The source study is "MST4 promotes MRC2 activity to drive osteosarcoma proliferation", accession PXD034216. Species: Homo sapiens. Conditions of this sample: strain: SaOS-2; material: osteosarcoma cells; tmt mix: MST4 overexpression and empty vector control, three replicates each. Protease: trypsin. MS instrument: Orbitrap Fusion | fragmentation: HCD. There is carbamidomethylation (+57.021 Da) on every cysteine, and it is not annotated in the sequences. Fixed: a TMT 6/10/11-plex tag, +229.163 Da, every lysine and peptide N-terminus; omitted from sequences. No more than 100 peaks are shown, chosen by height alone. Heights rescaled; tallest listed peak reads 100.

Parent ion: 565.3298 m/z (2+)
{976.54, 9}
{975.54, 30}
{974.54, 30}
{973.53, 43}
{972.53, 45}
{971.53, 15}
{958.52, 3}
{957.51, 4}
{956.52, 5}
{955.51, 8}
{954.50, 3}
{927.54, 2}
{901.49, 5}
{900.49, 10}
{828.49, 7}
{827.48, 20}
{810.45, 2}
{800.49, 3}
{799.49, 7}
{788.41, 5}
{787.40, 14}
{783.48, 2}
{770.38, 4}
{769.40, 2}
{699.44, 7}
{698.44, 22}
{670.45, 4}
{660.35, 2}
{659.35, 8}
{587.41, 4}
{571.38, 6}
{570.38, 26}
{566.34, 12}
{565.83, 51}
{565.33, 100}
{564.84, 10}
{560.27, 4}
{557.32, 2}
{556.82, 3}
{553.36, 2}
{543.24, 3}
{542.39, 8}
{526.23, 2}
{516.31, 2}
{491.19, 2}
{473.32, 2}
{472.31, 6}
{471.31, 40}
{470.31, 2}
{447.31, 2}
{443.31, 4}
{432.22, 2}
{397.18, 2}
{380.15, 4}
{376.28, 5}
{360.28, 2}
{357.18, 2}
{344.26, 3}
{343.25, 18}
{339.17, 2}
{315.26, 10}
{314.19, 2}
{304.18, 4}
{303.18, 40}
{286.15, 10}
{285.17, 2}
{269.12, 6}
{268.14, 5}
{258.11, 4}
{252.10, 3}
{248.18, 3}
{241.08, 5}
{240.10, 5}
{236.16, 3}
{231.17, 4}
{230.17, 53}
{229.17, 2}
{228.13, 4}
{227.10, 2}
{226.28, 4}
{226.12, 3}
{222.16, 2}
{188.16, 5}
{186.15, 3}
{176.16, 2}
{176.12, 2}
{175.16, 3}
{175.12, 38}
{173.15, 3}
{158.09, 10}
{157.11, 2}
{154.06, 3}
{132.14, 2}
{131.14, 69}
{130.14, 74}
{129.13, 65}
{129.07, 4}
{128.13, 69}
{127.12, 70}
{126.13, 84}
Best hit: LQVQEQR (confidence 0.99)
Modified residues: only the fixed ones
Matched intensity: 75%
Bond coverage: 6 of 6
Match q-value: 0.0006
Measured neutral mass: 1128.645 Da
Residues the ladder does not order: none
Assignments: 126.13 reporter, 127.12 reporter, 128.13 reporter, 129.13 reporter, 130.14 reporter, 131.14 reporter, 132.14 reporter iso1, 157.11 y1-H2O, 158.09 y1-NH3, 175.12 y1, 176.12 y1 iso1, 228.13 int. QV, 230.17 cleaved tag, 231.17 cleaved tag iso1, 240.10 int. QE-H2O, 258.11 int. QE, 285.17 y2-H2O, 286.15 y2-NH3, 303.18 y2, 304.18 y2 iso1, 315.26 a1, 339.17 int. VQE-H2O, 343.25 b1, 344.26 b1 iso1, 357.18 int. VQE, 432.22 y3, 443.31 a2, 471.31 b2, 472.31 b2 iso1, 542.39 a3, 553.36 b3-NH3, 556.82 parent-NH3^2, 557.32 parent-NH3^2 iso1, 565.33 parent^2, 565.83 parent^2 iso1, 570.38 b3, 571.38 b3 iso1, 659.35 y5, 660.35 y5 iso1, 670.45 a4, 698.44 b4, 699.44 b4 iso1, 769.40 y6-H2O, 770.38 y6-NH3, 787.40 y6, 788.41 y6 iso1, 799.49 a5, 800.49 a5 iso1, 810.45 b5-NH3, 827.48 b5, 828.49 b5 iso1